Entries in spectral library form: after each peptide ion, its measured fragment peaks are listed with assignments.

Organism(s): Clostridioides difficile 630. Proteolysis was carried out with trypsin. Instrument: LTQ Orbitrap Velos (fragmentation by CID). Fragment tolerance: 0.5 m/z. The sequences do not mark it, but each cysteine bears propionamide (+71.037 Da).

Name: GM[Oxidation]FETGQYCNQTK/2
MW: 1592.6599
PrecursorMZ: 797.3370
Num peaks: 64
352.1 9 b3
417.1 8
463.1 10 b4-H2O
481.2 15 b4
490.2 31 y4
518.2 8
557.3 7 y9(2+)
564.2 12 b5-H2O
582.2 19 b5
621.2 7 b6-H2O
639.2 9 b6
664.3 72 y5
665.3 15 y5 isotope
686.5 37
695.4 79 y11(2+)
697.5 9
732.3 9
733.3 9
739.4 7 a7
748.1 8
749.2 20 b7-H2O
750.4 13
753.4 12
756.6 32
757.5 12
761.4 10
765.1 52
766.0 27
767.2 32 b7
768.3 11 b7 isotope
770.5 10
774.7 8
775.6 7
778.6 35
779.5 99
780.3 25
787.6 26
788.5 47 parent-H2O(2+)
827.4 86 y6
828.4 21 y6 isotope
912.4 19 b8-H2O
913.4 11 b8-H2O isotope
930.4 24 b8
931.4 8 b8 isotope
955.5 23 y7
956.5 8 y7 isotope
995.4 9 y8-NH3
1012.4 100 y8
1013.4 31 y8 isotope
1086.3 8 b9-H2O
1096.5 9 y9-NH3
1104.4 17 b9
1105.4 7 b9 isotope
1113.5 92 y9
1114.5 37 y9 isotope
1218.4 11 b10
1242.6 27 y10
1243.6 14 y10 isotope
1346.5 15 b11
1347.6 10 b11 isotope
1389.6 17 y11
1390.8 14 y11 isotope
1447.6 11 b12
1448.7 8 b12 isotope
Posterior probability: 99%